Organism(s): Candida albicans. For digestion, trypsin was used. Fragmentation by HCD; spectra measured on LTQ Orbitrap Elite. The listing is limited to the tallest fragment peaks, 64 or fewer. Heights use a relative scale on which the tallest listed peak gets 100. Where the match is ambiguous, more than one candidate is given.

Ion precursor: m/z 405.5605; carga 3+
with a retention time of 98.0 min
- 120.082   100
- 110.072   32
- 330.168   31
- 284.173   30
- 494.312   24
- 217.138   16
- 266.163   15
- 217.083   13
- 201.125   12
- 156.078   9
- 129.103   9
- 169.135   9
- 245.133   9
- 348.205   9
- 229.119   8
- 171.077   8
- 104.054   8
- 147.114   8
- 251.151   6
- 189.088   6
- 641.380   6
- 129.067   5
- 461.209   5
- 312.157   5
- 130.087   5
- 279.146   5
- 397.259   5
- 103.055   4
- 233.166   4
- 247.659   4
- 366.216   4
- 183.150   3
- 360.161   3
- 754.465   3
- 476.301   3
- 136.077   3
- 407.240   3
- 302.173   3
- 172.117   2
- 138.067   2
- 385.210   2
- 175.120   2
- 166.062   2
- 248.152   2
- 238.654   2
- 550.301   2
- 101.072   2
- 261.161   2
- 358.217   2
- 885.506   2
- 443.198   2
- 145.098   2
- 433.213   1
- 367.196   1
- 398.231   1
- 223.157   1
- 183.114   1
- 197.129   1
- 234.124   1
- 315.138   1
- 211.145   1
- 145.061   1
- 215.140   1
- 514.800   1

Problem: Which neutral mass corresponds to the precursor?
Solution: The expression (m/z − 1.00728) × 3 evaluates to 1213.660 Da.

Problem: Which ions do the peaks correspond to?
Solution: 147.114 y1 +K, 284.173 y2 +H, 397.259 y3 +I, 494.312 y4 +P, 247.659 y4^2+, 641.380 y5 +F, 754.465 y6 +L, 885.506 y7 +M, 217.083 b2 +TD, 330.168 b3 +L, 461.209 b4 +M, 129.103 y1-H2O, 130.087 y1-NH3, 266.163 y2-H2O, 476.301 y4-H2O, 312.157 b3-H2O, 443.198 b4-H2O, 189.088 a2, 302.173 a3, 433.213 a4, 183.150 int. PI-CO, 201.125 int. DL-CO, 211.145 int. PI, 217.138 int. LM-CO, 223.157 int. IH-CO, 229.119 int. DL, 233.166 int. LF-CO, 245.133 int. LM, 251.151 int. IH, 261.161 int. LF, 348.205 int. PIH, 358.217 int. LML, 360.161 int. DLM, 104.054 imm(M), 110.072 imm(H), 120.082 imm(F)

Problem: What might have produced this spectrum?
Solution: TDLMLFPIHK (99%)

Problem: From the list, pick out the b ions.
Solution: b2, b3 and b4.

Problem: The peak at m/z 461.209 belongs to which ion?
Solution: m/z 461.209 is assigned as b4, that is, the first 4 residues (TDLM), charge 1+.

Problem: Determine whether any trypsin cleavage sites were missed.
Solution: It has none.

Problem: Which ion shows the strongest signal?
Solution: The ion at m/z 120.082 is imm(F), corresponding to the immonium ion of phenylalanine.